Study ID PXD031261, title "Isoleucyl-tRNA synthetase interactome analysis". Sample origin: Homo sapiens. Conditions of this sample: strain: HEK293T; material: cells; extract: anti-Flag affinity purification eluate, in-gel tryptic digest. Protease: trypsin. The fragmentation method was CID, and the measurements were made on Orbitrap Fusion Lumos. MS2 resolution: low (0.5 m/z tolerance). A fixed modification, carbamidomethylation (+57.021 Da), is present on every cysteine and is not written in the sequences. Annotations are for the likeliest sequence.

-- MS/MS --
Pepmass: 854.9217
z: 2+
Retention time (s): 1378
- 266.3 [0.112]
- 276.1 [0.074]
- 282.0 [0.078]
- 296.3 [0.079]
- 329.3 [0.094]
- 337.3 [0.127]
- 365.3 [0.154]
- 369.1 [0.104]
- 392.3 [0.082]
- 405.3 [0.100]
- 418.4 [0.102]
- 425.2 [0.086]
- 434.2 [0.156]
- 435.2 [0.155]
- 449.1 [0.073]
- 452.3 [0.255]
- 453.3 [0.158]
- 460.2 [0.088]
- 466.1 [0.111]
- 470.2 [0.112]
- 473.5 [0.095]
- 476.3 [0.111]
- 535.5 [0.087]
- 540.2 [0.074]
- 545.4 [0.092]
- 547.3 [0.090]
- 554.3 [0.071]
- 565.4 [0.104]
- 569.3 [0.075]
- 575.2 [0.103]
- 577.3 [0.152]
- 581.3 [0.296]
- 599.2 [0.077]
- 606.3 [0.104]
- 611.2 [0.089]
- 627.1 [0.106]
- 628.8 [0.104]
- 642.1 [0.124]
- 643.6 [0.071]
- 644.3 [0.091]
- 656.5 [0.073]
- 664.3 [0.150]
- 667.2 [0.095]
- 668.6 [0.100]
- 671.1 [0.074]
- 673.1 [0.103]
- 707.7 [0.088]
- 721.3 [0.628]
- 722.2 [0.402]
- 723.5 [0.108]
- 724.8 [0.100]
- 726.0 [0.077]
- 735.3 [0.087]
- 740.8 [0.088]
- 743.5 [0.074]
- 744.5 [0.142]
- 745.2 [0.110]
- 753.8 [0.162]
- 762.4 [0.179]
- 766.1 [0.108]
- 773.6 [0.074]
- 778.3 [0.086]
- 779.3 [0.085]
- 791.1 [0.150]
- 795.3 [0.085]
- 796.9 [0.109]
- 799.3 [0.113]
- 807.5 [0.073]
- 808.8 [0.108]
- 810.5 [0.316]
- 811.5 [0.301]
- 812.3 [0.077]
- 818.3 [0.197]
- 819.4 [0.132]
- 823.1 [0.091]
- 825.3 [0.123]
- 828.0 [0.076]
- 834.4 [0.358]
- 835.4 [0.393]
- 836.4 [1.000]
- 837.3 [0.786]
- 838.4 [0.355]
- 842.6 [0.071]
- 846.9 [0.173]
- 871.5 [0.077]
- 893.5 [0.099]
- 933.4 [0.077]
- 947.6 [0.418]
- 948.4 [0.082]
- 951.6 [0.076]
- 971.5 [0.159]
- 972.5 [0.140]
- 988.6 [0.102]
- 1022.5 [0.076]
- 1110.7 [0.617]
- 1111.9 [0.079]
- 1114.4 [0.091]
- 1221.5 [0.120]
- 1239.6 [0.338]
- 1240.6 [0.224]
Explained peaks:
mz,ion
721.3,y7+
1110.7,y10+
947.6,y9+
834.4,y8+
1239.6,y11+
581.3,b5-H2O+
452.3,b4-H2O+
1240.6,y11+ isotope
762.4,b6+
971.5,b8-NH3+
577.3,y5+
664.3,y6+
744.5,b6-H2O+
470.2,b4+
476.3,y4+
988.6,b8+
405.3,y3+
1111.9,y10+ isotope
599.2,b5+
276.1,y2+
Sequence: [Formyl]-QANKEYLLGSTAEEK
Match probability: 0.65
Neutral mass: 1707.829 Da